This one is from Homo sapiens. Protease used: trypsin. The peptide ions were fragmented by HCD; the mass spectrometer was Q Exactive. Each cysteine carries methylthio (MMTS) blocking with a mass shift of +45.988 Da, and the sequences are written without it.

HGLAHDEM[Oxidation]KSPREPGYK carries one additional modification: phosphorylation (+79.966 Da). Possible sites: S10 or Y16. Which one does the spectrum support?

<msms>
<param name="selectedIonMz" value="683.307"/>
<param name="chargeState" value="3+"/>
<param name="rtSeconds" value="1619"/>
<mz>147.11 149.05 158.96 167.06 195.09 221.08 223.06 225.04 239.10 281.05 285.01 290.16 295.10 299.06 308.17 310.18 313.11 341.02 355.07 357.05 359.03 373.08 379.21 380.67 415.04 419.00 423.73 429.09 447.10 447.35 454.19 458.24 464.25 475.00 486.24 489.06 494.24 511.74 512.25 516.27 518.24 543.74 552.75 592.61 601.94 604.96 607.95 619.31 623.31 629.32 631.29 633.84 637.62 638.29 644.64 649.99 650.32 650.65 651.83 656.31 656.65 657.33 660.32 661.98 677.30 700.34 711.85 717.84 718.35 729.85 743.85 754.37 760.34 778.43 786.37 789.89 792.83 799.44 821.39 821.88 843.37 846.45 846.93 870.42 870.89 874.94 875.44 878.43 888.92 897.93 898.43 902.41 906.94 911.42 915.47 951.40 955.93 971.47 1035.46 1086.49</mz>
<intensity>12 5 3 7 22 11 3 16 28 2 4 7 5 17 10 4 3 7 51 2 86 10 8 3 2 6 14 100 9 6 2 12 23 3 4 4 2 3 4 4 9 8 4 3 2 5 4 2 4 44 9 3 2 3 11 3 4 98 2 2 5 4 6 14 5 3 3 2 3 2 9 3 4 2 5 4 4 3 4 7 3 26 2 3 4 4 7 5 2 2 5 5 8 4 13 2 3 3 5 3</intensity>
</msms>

HGLAHDEM[Oxidation]KS[Phospho]PREPGYK, modified at S10. Modification at S10 explains y7++ at 423.73, y4+ at 464.25 and y7+ at 846.45; modification at Y16 does not.

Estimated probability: 0.99
Fragment matches:
147.11	y1+
195.09	b2+
290.16	b3-H2O+
308.17	b3+
310.18	y2+
379.21	b4+
380.67	b7++
423.73	y7++
454.19	b8++
458.24	y8-H3PO4++
464.25	y4+
516.27	b5+
518.24	b9++
552.75	b10-H3PO4++
631.29	b6+
637.62	y16+++
650.65	parent-H3PO4+++
660.32	y11-H3PO4++
661.98	parent-CH4SO+++
677.30	parent-H2O+++
717.84	y12-H3PO4++
743.85	b13-H3PO4++
760.34	b7+
786.37	y13-H3PO4++
792.83	b13++
821.88	y14-H3PO4++
843.37	b8-CH4SO+
846.45	y7+
878.43	y15-H3PO4++
902.41	b16-H3PO4++
906.94	y16-H3PO4++
915.47	y8-H3PO4+
951.40	b16++
955.93	y16++
971.47	b9-CH4SO+
1035.46	b9+